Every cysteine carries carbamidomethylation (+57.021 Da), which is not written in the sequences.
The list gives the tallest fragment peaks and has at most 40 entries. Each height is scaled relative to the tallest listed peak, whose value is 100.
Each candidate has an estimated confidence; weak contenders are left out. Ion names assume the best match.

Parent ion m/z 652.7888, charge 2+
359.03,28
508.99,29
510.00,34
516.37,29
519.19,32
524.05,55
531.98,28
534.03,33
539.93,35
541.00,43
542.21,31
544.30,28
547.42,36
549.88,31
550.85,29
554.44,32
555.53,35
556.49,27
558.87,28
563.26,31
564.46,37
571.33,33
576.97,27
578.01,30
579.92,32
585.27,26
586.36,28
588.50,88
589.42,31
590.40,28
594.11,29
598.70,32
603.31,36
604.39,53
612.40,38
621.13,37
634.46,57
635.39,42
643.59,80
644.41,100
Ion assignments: {"y4 or y9++": 588.50, "prec-H2O++": 643.59}
Possible peptides:
  EEEEAEQERR: 60%
  other: 40%

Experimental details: Material from Homo sapiens was analysed. The digestion used trypsin. Instrument used: Orbitrap Fusion Lumos. The fragment scans are low resolution (about ±0.5 m/z).